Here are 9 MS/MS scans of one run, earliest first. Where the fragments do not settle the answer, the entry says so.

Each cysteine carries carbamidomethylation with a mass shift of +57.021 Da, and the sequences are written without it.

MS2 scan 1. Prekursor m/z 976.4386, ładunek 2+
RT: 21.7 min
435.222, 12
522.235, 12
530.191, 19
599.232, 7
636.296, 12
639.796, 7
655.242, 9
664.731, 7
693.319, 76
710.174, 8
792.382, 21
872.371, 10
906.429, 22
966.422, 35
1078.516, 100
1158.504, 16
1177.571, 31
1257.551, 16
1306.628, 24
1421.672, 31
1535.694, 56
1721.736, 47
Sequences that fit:
1. MVGENN[Deamidated]EVTANVGGGSSSNK - moderate
2. MVGEN[Deamidated]NEVTANVGGGSSSNK - very low
Localization is not certain.
Annotated peaks (top candidate):
435.222, 12 (y4)
522.235, 12 (unknown)
530.191, 19 (unknown)
599.232, 7 (unknown)
636.296, 12 (y7)
639.796, 7 (unknown)
655.242, 9 (unknown)
664.731, 7 (unknown)
693.319, 76 (y8)
710.174, 8 (unknown)
792.382, 21 (y9)
872.371, 10 (unknown)
906.429, 22 (y10)
966.422, 35 (unknown)
1078.516, 100 (y12)
1158.504, 16 (unknown)
1177.571, 31 (y13)
1257.551, 16 (unknown)
1306.628, 24 (y14)
1421.672, 31 (y15)
1535.694, 56 (y16)
1721.736, 47 (y18)

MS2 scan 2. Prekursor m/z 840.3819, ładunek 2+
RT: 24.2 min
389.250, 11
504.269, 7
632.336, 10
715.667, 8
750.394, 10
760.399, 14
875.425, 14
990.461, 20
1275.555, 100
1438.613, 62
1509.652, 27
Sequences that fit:
1. GLAYD[Dehydrated]TSDDQQDITR - low
2. GLAYDT[Dehydrated]SDDQQDITR - very low
3. GLAYDTS[Dehydrated]DDQQDITR - very low
Localization is not certain.
Annotated peaks (top candidate):
389.250, 11 (y3)
504.269, 7 (y4)
632.336, 10 (y5)
715.667, 8 (unknown)
750.394, 10 (unknown)
760.399, 14 (y6)
875.425, 14 (y7)
990.461, 20 (y8)
1275.555, 100 (y11)
1438.613, 62 (y12)
1509.652, 27 (y13)

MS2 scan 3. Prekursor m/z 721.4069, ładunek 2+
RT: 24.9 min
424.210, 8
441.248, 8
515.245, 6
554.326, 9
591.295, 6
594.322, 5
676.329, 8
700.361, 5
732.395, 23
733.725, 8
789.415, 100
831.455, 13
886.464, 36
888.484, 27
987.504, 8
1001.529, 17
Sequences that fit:
1. GGLKTPVGGGVSSLNV - low
Annotated peaks:
424.210, 8 (unknown)
441.248, 8 (unknown)
515.245, 6 (unknown)
554.326, 9 (b6)
591.295, 6 (unknown)
594.322, 5 (unknown)
676.329, 8 (unknown)
700.361, 5 (unknown)
732.395, 23 (y8)
733.725, 8 (unknown)
789.415, 100 (y9)
831.455, 13 (unknown)
886.464, 36 (unknown)
888.484, 27 (y10)
987.504, 8 (unknown)
1001.529, 17 (unknown)

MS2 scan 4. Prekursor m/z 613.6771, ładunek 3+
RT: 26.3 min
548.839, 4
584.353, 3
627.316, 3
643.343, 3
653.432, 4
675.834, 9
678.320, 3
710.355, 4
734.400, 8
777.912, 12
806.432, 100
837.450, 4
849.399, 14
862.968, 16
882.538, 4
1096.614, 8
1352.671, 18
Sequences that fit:
1. LLGSGNEAPVRAEAAAALK via the M+1 peak - high
Annotated peaks:
548.839, 4 (unknown)
584.353, 3 (y12++)
627.316, 3 (unknown)
643.343, 3 (unknown)
653.432, 4 (unknown)
675.834, 9 (unknown)
678.320, 3 (unknown)
710.355, 4 (b15-NH3++)
734.400, 8 (y15++)
777.912, 12 (y16++)
806.432, 100 (y17++)
837.450, 4 (b18-H2O++)
849.399, 14 (unknown)
862.968, 16 (y18++)
882.538, 4 (unknown)
1096.614, 8 (unknown)
1352.671, 18 (unknown)

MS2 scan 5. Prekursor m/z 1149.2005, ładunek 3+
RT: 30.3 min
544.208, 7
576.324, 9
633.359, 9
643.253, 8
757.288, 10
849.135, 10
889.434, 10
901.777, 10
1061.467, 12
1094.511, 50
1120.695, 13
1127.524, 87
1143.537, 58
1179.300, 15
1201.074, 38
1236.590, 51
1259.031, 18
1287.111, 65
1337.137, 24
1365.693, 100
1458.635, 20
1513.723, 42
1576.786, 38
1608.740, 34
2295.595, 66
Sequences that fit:
1. MVGENNEVTANVGGGSSSN[Deamidated]KM[Oxidation]PTLEEYGTNLTK - low
Annotated peaks:
544.208, 7 (unknown)
576.324, 9 (unknown)
633.359, 9 (y6)
643.253, 8 (unknown)
757.288, 10 (b7-NH3)
849.135, 10 (unknown)
889.434, 10 (unknown)
901.777, 10 (unknown)
1061.467, 12 (unknown)
1094.511, 50 (y21++)
1120.695, 13 (unknown)
1127.524, 87 (unknown)
1143.537, 58 (unknown)
1179.300, 15 (unknown)
1201.074, 38 (y23++)
1236.590, 51 (y24++)
1259.031, 18 (unknown)
1287.111, 65 (y25++)
1337.137, 24 (unknown)
1365.693, 100 (y12)
1458.635, 20 (unknown)
1513.723, 42 (unknown)
1576.786, 38 (unknown)
1608.740, 34 (unknown)
2295.595, 66 (unknown)

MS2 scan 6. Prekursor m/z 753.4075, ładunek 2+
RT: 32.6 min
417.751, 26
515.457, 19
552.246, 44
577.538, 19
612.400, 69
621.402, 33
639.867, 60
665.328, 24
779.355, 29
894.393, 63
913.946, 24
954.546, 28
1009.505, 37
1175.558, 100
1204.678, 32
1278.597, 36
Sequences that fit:
1. N[Deamidated]GEIHLNDPLAIAK - moderate
Annotated peaks:
417.751, 26 (unknown)
515.457, 19 (unknown)
552.246, 44 (b5)
577.538, 19 (unknown)
612.400, 69 (y6)
621.402, 33 (unknown)
639.867, 60 (unknown)
665.328, 24 (b6)
779.355, 29 (b7)
894.393, 63 (b8)
913.946, 24 (unknown)
954.546, 28 (y9)
1009.505, 37 (unknown)
1175.558, 100 (b11)
1204.678, 32 (y11)
1278.597, 36 (unknown)

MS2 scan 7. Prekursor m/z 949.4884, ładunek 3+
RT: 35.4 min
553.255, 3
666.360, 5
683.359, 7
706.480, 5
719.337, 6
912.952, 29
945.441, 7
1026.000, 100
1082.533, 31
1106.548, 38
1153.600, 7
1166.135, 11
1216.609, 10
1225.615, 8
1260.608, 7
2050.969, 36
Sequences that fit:
1. LNVADGIIPEPLGGAHADPSW[Dioxidation]TSQQIK - very low
Annotated peaks:
553.255, 3 (b6-NH3)
666.360, 5 (unknown)
683.359, 7 (b7)
706.480, 5 (unknown)
719.337, 6 (unknown)
912.952, 29 (y17++)
945.441, 7 (unknown)
1026.000, 100 (y19++)
1082.533, 31 (y20++)
1106.548, 38 (y9)
1153.600, 7 (unknown)
1166.135, 11 (unknown)
1216.609, 10 (y23-NH3++)
1225.615, 8 (unknown)
1260.608, 7 (y24++)
2050.969, 36 (y19)

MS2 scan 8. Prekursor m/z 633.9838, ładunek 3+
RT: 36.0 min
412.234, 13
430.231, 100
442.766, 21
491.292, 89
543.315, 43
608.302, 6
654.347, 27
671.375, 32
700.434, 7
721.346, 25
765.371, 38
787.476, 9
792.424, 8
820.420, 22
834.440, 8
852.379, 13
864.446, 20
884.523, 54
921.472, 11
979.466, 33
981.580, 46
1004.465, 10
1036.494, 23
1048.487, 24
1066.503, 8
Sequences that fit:
1. AIIGTIGDVDSYQLPDAK + an aluminium ion in place of three protons (+23.958 Da) (site open) - low
Annotated peaks:
412.234, 13 (unknown)
430.231, 100 (y4)
442.766, 21 (unknown)
491.292, 89 (unknown)
543.315, 43 (y5)
608.302, 6 (unknown)
654.347, 27 (y6-NH3)
671.375, 32 (y6)
700.434, 7 (unknown)
721.346, 25 (unknown)
765.371, 38 (b8)
787.476, 9 (unknown)
792.424, 8 (unknown)
820.420, 22 (unknown)
834.440, 8 (y7)
852.379, 13 (unknown)
864.446, 20 (b9)
884.523, 54 (unknown)
921.472, 11 (y8)
979.466, 33 (b10)
981.580, 46 (unknown)
1004.465, 10 (unknown)
1036.494, 23 (y9)
1048.487, 24 (b11-H2O)
1066.503, 8 (b11)

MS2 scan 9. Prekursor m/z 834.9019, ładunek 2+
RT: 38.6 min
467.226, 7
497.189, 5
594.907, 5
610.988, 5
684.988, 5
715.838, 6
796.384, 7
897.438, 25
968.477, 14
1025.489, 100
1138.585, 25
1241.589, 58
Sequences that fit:
1. ELQCIGATTLDEYR - low
2. ELQCIGATTIDEYR - low
Leucine and isoleucine cannot be told apart here.
Annotated peaks (top candidate):
467.226, 7 (y3)
497.189, 5 (unknown)
594.907, 5 (unknown)
610.988, 5 (unknown)
684.988, 5 (unknown)
715.838, 6 (unknown)
796.384, 7 (y6)
897.438, 25 (y7)
968.477, 14 (y8)
1025.489, 100 (y9)
1138.585, 25 (y10)
1241.589, 58 (unknown)

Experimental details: Derived from Arabidopsis thaliana. Sample conditions: material: rosette leaf, StrepTactin affinity eluate. Proteins were cut into peptides with trypsin. Mass spectrometer: Q Exactive.